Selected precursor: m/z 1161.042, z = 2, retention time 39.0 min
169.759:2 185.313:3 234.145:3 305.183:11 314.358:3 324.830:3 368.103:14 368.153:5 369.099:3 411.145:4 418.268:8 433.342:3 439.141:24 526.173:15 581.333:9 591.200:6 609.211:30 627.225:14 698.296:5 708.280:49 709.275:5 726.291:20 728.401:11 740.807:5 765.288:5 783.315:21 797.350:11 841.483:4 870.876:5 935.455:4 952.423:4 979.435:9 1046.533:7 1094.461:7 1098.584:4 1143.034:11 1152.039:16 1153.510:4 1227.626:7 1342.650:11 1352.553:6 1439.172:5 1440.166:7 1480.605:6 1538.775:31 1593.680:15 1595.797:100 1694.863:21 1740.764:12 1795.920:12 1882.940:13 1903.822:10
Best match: C[Pyro-carbamidomethyl]SHASTVGPVDEEQLFYLASK, 0.70; none of these, 0.30
Observed mass: 2320.069 Da
Explained peaks: y2 234.145, y3 305.183, b3 368.103, a4 411.145, y4 418.268, b4 439.141, b5 526.173, y5 581.333, b6-H2O 609.211, b6 627.225, a7 698.296, b7-H2O 708.280, b7 726.291, y6 728.401, b14²⁺ 740.807, b8 783.315, b15²⁺ 797.350, y7 841.483, b16²⁺ 870.876, b17²⁺ 952.423, b10 979.435, b11 1094.461, y9 1098.584, precursor-H2O²⁺ 1152.039, y10 1227.626, y11 1342.650, b13 1352.553, b14 1480.605, y13 1538.775, b15 1593.680, y14 1595.797, y15 1694.863, b16 1740.764, y16 1795.920, y17 1882.940, b17 1903.822

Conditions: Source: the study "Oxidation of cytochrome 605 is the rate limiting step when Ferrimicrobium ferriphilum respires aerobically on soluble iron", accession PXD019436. The sample was sourced from Ferrimicrobium acidiphilum DSM 19497. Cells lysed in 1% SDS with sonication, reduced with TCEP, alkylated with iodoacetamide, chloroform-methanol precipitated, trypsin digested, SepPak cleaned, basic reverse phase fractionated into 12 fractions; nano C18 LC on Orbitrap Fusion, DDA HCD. Experimental condition: strain: DSM 19497; material: cells. The protease used was trypsin. MS instrument: Orbitrap Fusion | fragmentation: HCD.